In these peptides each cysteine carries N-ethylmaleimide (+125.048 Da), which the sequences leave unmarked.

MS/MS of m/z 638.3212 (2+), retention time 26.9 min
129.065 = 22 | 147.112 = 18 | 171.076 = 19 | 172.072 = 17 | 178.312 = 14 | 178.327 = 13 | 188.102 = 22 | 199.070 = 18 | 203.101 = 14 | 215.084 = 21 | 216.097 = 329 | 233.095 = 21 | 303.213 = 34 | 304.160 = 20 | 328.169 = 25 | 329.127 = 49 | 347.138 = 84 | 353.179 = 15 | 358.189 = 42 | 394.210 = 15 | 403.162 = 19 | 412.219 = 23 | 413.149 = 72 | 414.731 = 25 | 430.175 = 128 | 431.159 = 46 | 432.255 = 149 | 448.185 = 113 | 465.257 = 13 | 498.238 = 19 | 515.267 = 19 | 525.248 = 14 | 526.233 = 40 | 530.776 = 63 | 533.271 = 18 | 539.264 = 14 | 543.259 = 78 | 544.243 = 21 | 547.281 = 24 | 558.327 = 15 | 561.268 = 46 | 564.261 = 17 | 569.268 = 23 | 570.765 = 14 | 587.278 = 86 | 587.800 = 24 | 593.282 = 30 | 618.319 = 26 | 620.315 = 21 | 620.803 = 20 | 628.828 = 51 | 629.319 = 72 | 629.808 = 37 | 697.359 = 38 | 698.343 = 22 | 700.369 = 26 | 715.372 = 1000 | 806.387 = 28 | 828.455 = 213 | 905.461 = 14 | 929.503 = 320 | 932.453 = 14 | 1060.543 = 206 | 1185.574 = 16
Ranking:
#1 TNMTLPADERK | 99%
Modified residues: none; Monoisotopic mass: 1274.6289 Da; Explained intensity: 82%; Bond coverage: 10 of 10; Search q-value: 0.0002; Protein: Alpha/Beta hydrolase fold (FGENESH: predicted gene_15.184, A0A0K3CQQ8); Protein positions: 88-98; Precursor neutral mass: 1274.628 Da
Peak identities: 147.112 is y1; 188.102 is a2; 199.070 is b2-NH3; 215.084 is int(MT-H2O); 216.097 is b2; 233.095 is int(MT); 303.213 is y2; 329.127 is b3-H2O; 347.138 is b3; 358.189 is y6^2+; 414.731 is y7^2+; 430.175 is b4-H2O; 431.159 is b4-NH3; 432.255 is y3; 448.185 is b4; 465.257 is y8^2+; 530.776 is y9^2+; 533.271 is a5; 543.259 is b5-H2O; 544.243 is b5-NH3; 547.281 is y4; 561.268 is b5; 569.268 is int(PADER); 587.800 is y10^2+; 618.319 is y5; 629.319 is prec-H2O^2+; 629.808 is prec-NH3^2+; 697.359 is y6-H2O; 698.343 is y6-NH3; 715.372 is y6; 828.455 is y7; 929.503 is y8; 1060.543 is y9

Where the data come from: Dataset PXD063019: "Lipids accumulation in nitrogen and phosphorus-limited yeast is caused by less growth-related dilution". The study's record names Yarrowia lipolytica and Rhodotorula toruloides. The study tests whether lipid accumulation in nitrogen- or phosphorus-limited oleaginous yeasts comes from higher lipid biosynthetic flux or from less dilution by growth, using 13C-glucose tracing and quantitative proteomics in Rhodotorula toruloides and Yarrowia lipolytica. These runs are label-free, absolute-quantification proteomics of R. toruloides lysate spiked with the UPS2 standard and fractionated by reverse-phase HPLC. Sample details: strain: IFO0880; material: cells; method: label-free data-dependent acquisition, Orbitrap Fusion Lumos. The proteins underwent trypsin digestion. Dissociation method: HCD.